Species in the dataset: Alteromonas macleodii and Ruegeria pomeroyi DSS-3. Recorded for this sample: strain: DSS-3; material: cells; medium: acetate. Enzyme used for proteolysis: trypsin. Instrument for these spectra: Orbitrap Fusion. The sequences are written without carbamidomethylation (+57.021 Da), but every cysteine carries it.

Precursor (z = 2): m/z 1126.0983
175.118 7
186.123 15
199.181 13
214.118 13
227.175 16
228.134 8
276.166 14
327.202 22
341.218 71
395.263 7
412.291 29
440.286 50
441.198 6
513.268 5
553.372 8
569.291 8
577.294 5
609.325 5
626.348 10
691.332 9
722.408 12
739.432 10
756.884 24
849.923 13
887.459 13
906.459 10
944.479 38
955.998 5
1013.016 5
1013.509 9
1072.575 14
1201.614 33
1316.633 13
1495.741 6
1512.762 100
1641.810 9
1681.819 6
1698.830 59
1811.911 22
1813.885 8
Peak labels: y1 (175.118), int(KG) (186.123), a2 (199.181), int(NV) (214.118), b2 (227.175), int(LN) (228.134), y2 (276.166), int(LNV) (327.202), b3 (341.218), a4 (412.291), b4 (440.286), int(EPVD) (441.198), b5 (553.372), int(PVDEK) (569.291), y5 (577.294), y6 (691.332), b7-NH3 (722.408), b7 (739.432), y14(2+) (756.884), y16(2+) (849.923), y8 (887.459), y17(2+) (906.459), y9 (944.479), y18(2+) (955.998), y19(2+) (1013.016), y19(2+) 13C (1013.509), y10 (1072.575), y11 (1201.614), y12 (1316.633), y14-NH3 (1495.741), y14 (1512.762), y15 (1641.810), y16 (1698.830), y17 (1811.911)
Leading candidate: ILNVIGEPVDEKGPVNATETR
Match confidence: confident
Elemental formula: C97H163N27O34; Calculated mass: 2250.1856 Da; Precursor error: -1.6 ppm; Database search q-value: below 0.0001; From protein: ATP synthase subunit beta (atpD, Q5LNP1); Location: 89-109; Taxon: Ruegeria pomeroyi; Measured neutral mass: 2250.182 Da; Order not shown by the fragments: P8-V9, P14-V15, A17-E19